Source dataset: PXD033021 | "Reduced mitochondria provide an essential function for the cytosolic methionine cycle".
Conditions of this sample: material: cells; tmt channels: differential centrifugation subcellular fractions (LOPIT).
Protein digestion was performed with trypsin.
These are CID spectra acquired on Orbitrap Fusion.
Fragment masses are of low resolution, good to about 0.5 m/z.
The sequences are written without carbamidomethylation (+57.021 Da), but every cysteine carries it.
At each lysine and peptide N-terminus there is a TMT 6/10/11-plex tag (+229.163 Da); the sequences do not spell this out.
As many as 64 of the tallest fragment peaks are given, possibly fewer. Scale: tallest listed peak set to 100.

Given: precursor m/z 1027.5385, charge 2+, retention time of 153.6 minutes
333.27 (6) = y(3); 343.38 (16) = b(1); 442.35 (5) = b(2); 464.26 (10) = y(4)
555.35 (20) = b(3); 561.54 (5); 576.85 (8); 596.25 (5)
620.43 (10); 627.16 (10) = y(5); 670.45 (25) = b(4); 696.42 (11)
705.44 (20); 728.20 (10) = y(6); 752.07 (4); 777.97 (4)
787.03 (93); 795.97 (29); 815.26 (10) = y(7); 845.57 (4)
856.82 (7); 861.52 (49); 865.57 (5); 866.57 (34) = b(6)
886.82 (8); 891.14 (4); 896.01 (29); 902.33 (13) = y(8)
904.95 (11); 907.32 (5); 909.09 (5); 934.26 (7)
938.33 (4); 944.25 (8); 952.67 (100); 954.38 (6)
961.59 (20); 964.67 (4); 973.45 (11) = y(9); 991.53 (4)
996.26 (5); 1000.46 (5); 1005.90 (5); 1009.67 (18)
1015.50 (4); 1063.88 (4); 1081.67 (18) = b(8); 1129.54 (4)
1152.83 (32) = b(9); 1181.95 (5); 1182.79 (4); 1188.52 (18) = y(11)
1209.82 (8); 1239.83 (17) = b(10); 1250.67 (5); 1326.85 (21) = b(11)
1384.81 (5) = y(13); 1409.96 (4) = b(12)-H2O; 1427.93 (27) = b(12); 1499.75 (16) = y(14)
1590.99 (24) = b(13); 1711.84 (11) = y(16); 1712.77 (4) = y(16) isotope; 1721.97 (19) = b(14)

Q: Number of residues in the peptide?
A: It has 17 residues.

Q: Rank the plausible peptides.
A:
- IVIDPVSQASSTYMSLN (0.99)

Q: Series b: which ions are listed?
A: b1, b2, b3, b4, b6, b8, b9, b10, b11, b12, b13 and b14.